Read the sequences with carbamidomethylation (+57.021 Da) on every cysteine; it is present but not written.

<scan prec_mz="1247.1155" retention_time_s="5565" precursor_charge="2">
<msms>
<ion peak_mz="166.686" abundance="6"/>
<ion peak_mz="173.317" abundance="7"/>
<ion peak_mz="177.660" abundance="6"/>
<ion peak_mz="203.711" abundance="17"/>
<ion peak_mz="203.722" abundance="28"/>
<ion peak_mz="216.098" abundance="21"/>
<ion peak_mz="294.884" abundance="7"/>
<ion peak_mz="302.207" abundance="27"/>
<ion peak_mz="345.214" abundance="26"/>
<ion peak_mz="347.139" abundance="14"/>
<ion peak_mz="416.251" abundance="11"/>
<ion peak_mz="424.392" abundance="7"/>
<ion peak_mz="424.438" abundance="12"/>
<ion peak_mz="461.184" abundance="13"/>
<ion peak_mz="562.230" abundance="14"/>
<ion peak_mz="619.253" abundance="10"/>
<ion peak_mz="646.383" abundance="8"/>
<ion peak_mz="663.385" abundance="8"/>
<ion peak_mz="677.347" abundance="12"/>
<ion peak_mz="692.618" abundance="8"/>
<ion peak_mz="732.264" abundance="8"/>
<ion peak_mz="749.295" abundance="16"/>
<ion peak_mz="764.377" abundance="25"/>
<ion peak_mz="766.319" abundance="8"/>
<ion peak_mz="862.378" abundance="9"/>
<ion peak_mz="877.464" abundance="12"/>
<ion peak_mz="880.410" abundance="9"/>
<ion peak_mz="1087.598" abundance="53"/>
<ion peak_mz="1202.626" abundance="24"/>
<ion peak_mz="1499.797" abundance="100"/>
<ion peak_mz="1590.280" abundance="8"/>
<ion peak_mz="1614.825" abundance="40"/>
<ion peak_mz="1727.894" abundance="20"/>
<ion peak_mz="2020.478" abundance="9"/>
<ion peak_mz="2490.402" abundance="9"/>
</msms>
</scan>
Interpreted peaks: [(345.214, "y3 +PTK"), (416.251, "y4 +A"), (677.347, "y7 +SSS"), (764.377, "y8 +S"), (877.464, "y9 +L"), (1087.598, "y11 +PL"), (1202.626, "y12 +D"), (1499.797, "y15 +PSL"), (1614.825, "y16 +D"), (1727.894, "y17 +L"), (216.098, "b2 +TN"), (347.139, "b3 +M"), (461.184, "b4 +N"), (562.230, "b5 +T"), (619.253, "b6 +G"), (766.319, "b7 +F"), (749.295, "b7-17"), (862.378, "b8-17")]
Assignment: TNMNTGFLDPSLDPLLSSSSAPTK, probability 99%
Calculated mass: 2492.2105 Da
Bond coverage: 15 of 23
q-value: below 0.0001
From protein: Histone-lysine N-methyltransferase 2C (KMT2C, Q8NEZ4)
Protein's organism: Homo sapiens
Order not shown by the fragments: T1-N2, P10-L12, P14-L15, P22-K24

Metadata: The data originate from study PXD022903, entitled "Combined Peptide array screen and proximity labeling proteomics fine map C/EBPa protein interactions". The sample material stems from Homo sapiens. Peptides were generated by digestion with trypsin. Fragmentation: HCD.